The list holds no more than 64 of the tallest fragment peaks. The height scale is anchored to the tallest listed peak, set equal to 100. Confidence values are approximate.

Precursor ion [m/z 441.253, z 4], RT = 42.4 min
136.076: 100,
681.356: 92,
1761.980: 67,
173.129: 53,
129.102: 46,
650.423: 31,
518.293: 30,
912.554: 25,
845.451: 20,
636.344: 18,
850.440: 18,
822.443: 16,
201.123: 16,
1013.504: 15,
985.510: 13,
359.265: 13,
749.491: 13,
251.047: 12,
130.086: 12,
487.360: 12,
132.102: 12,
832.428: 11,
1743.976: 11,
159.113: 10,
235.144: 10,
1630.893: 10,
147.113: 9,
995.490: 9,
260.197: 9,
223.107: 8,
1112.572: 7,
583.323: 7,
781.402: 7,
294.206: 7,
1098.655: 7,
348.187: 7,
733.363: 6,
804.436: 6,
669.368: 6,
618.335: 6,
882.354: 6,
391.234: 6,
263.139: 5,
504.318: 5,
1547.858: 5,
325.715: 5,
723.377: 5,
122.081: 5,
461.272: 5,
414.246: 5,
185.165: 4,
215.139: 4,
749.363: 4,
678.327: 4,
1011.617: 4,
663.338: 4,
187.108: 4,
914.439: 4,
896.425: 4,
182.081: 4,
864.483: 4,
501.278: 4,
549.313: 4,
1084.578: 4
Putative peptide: RKESYSVYVYKVLK
Confidence: 99%
Chemical formula: C83H132N20O22; Intensity explained: 53%; Bond coverage: 11 of 13; Measured neutral mass: 1760.983 Da
Explained peaks:
  136.076 immonium Y
  1761.980 parent
  129.102 y1-H2O
  650.423 y5
  912.554 y7
  850.440 b7
  822.443 a7
  1013.504 b8
  985.510 a8
  359.265 y3
  749.491 y6
  130.086 y1-NH3
  487.360 y4
  832.428 b7-H2O
  147.113 y1
  995.490 b8-H2O
  260.197 y2
  1112.572 b9
  1098.655 y9
  733.363 b6-H2O
  391.234 internal-VYK
  504.318 internal-YKVL
  325.715 y5(2+)
  414.246 b3
  1011.617 y8
  501.278 b4
  1084.578 a9

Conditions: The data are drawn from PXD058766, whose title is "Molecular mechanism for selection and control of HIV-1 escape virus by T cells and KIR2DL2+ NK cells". The study's record names Homo sapiens and Human immunodeficiency virus 1. There was no protease digestion in this experiment. Measurements were performed with Q Exactive HF as the instrument.